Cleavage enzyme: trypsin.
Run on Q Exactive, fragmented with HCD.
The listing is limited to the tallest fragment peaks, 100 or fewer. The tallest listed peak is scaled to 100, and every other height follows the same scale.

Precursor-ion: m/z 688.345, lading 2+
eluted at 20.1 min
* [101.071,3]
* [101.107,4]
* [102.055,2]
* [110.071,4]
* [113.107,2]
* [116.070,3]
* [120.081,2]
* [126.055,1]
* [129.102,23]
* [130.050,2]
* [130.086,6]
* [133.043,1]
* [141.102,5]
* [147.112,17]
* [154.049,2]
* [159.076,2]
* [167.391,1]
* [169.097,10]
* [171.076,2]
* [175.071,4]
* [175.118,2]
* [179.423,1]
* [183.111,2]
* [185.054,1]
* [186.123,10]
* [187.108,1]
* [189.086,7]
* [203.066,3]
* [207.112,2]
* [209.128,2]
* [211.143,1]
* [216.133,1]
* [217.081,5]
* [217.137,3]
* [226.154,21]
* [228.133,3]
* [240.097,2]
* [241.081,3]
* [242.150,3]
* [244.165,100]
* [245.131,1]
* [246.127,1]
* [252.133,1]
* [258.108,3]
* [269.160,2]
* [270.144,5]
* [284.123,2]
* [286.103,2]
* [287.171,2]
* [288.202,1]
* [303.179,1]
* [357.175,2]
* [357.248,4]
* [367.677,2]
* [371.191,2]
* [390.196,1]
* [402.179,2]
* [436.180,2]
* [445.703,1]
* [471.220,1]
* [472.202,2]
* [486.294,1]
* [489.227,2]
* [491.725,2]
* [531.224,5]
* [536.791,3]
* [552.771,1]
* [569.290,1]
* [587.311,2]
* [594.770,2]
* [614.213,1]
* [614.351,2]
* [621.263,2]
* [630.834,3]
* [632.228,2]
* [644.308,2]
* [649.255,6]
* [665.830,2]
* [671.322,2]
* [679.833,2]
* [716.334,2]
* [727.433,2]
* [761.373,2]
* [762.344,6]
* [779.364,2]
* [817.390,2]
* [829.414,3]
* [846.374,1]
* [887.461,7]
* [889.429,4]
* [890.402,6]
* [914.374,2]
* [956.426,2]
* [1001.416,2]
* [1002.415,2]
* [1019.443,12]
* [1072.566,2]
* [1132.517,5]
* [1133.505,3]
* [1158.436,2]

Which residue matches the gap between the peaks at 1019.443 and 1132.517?
The observed gap, 113.074, agrees with the residue mass of leucine or isoleucine (L/I), 113.084.

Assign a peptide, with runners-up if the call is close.
DSTK[Carbamidomethyl]C[Carbamidomethyl]LQEIPK
Conf.: fairly confident, 90%
Lower-ranked matches: none close

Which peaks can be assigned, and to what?
y2 (244.165); y1-H2O (129.102); y2-H2O (226.154); y1 (147.112); b8 (1019.443); int ST (189.086); y7 (887.461); y1-NH3 (130.086); b5 (649.255); b6 (762.344); b7 (890.402); int C[Carbamidomethyl]LQE (531.224); b9 (1132.517); y3 (357.248); imm(K) (101.107); a2 (175.071); int QE (258.108); y8(2+) (536.791); y10(2+) (630.834); imm(Q) (101.071); int LQ (242.150); b2 (203.066); b3-H2O (286.103); int TK[Carbamidomethyl] (287.171); b8-NH3 (1002.415); int ST-H2O (171.076); b4 (489.227); int TK[Carbamidomethyl]-H2O (269.160); int C[Carbamidomethyl]LQ (402.179); y9(2+) (587.311); y5 (614.351); b4-NH3 (472.202); y6 (727.433); b8-H2O (1001.416); int LQE (371.191); imm(E) (102.055); prec-NH3(2+) (679.833); a5 (621.263); int QE-H2O (240.097); y8 (1072.566); b5-NH3 (632.228); b7(2+) (445.703); b4-H2O (471.220); b2-H2O (185.054); int IP (211.143); y4 (486.294); imm(C(cam)) (133.043)

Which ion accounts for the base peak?
Peak at m/z 244.165, assigned y2: the last 2 residues (PK), charge 1+.